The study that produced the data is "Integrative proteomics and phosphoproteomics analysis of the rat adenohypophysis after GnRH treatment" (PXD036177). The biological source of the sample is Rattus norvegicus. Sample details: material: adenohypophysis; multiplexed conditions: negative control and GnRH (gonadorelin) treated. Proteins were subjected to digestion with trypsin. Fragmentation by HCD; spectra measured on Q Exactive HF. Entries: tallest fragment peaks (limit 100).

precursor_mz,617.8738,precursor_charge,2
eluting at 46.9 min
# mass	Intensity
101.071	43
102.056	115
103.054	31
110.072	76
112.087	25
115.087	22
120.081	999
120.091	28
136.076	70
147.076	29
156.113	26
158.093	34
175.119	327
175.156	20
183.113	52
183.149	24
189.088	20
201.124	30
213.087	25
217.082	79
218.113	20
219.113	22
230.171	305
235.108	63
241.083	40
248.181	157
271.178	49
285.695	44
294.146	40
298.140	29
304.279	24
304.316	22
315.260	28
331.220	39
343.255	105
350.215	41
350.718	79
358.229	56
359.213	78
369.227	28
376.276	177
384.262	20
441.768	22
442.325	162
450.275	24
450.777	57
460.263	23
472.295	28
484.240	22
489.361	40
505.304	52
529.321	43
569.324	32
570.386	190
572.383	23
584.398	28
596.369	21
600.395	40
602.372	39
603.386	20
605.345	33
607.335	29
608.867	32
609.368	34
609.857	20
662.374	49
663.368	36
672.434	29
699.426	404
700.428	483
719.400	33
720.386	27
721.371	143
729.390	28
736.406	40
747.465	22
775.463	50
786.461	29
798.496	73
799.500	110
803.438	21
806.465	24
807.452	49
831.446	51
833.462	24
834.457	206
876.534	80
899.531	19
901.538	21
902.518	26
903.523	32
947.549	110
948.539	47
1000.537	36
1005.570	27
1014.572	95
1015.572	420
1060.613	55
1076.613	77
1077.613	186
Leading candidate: (+229.16)-ETFNLLLR
Assignment confidence: near certain
Modifications: a TMT 6/10/11-plex tag on the N-terminus; Molecular formula: C54[13C]4H96N13[15N]O15; Mass error: +3.8 ppm; Observed mass: 1233.733 Da; Order not fixed by the main ion series: none
Assigned peaks:
| m/z | ion |
|---|---|
| 175.119 | y1 |
| 876.534 | y7 |
| 359.213 | b1 |
| 460.263 | b2 |
| 607.335 | b3 |
| 721.371 | b4 |
| 834.457 | b5 |
| 947.549 | b6 |
| 1060.613 | b7 |
| 158.093 | y1-NH3 |
| 271.178 | y2-NH3 |
| 384.262 | y3-NH3 |
| 331.220 | a1 |
| 806.465 | a5 |
| 608.867 | p-H2O(2+) |
| 609.368 | p-NH3(2+) |
| 102.056 | Imm-E |
| 112.087 | Imm-R-NH3 |
| 120.081 | Imm-F |
| 230.171 | whole tag |